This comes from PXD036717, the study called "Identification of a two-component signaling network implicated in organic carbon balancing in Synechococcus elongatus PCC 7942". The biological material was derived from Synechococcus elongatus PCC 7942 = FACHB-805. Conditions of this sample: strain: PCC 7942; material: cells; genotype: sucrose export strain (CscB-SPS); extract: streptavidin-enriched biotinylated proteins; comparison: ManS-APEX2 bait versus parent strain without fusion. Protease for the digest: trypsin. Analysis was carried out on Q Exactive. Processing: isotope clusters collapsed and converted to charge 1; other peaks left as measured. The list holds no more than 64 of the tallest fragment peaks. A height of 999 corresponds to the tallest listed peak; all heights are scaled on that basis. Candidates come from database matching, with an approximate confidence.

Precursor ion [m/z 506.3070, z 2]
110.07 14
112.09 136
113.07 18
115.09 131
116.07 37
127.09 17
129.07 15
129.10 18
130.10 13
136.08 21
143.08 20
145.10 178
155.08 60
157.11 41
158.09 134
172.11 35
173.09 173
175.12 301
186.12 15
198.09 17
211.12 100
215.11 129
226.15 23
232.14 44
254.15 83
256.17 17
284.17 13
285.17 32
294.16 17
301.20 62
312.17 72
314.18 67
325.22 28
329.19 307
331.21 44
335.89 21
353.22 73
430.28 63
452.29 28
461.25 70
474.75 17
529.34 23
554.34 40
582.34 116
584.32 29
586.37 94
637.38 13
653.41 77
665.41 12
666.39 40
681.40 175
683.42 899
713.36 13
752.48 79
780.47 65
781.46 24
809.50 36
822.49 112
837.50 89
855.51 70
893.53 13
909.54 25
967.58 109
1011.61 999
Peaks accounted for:
- 175.12: y_1
- 232.14: y_2
- 331.21: y_3
- 430.28: y_4
- 529.34: y_5
- 586.37: y_6
- 683.42: y_7
- 173.09: b_2
- 329.19: b_3
- 582.34: b_6
- 681.40: b_7
- 780.47: b_8
- 837.50: b_9
- 157.11: y_1-18
- 158.09: y_1-17
- 215.11: y_2-17
- 314.18: y_3-17
- 666.39: y_7-17
- 822.49: y_8-17
- 893.53: y_9-17
- 155.08: b_2-18
- 312.17: b_3-17
- 145.10: a_2
- 301.20: a_3
- 554.34: a_6
- 653.41: a_7
- 752.48: a_8
- 809.50: a_9
- 1011.61: precursor
- 254.15: internal-PGV
- 353.22: internal-PGVV
- 452.29: internal-PGVVV
- 112.09: imm R-17
Proposed sequence: TARPGVVVGR
Confidence: near certain, 99%
PTMs: none | Chemical formula: C43H78N16O12 | Mass error: +0.9 ppm | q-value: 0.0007 | Source protein: Small ribosomal subunit protein uS3 (rpsC, Q31L13) | Taxon: Synechococcus elongatus | Observed mass: 1010.599 Da